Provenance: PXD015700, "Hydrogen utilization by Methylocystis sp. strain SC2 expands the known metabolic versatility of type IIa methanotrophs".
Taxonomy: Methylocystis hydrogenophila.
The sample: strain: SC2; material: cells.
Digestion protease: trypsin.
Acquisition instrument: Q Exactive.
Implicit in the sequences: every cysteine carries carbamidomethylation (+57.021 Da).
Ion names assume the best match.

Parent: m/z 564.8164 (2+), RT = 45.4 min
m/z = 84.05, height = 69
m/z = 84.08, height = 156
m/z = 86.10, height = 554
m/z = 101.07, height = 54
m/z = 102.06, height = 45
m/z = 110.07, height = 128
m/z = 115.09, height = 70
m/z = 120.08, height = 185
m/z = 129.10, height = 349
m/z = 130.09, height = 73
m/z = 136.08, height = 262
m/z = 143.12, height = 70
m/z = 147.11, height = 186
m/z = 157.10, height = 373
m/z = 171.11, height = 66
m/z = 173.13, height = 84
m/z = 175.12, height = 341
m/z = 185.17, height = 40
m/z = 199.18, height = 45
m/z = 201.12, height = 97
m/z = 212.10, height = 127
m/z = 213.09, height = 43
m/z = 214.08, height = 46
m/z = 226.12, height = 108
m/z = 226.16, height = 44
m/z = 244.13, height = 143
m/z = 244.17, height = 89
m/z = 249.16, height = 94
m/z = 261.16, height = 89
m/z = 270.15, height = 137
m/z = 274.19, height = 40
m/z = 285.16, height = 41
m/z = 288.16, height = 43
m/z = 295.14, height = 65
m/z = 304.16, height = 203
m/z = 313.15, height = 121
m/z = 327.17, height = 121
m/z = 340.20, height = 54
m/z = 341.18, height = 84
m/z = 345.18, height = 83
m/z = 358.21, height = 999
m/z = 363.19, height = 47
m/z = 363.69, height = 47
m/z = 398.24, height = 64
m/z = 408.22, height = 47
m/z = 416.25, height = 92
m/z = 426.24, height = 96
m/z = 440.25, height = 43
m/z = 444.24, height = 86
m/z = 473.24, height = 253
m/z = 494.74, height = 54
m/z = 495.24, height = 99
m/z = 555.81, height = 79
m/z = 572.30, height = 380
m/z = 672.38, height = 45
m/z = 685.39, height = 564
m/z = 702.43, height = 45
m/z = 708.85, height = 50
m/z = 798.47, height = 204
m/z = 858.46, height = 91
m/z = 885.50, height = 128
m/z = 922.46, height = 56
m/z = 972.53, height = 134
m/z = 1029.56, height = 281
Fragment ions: 147.11 [y1 +K] | 261.16 [y2 +N] | 358.21 [y3 +P] | 473.24 [y4 +D] | 572.30 [y5 +V] | 685.39 [y6 +I] | 798.47 [y7 +L] | 885.50 [y8 +S] | 972.53 [y9 +S] | 1029.56 [y10 +G] | 157.10 [b2 +VG] | 244.13 [b3 +S] | 444.24 [b5 +SL] | 130.09 [y1-NH3] | 340.20 [y3-H2O] | 341.18 [y3-NH3] | 226.12 [b3-H2O] | 313.15 [b4-H2O] | 426.24 [b5-H2O] | 129.10 [a2] | 416.25 [a5] | 555.81 [precursor-H2O++] | 173.13 [int SL-CO] | 201.12 [int SL] | 212.10 [int PN] | 213.09 [int DP] | 270.15 [int SSL-H2O] | 288.16 [int SSL] | 345.18 [int GSSL] | 84.08 [K-NH3 immonium] | 86.10 [L/I immonium]
Possible peptides:
- VGSSLIVDPNK - very high
Precursor error: -0.3 ppm
Intensity explained: 69%
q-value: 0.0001
Source protein: Glutamate 5-kinase (proB, A0A3G8M5I8)
Residues: 18-28
Residues whose order the peaks leave open: none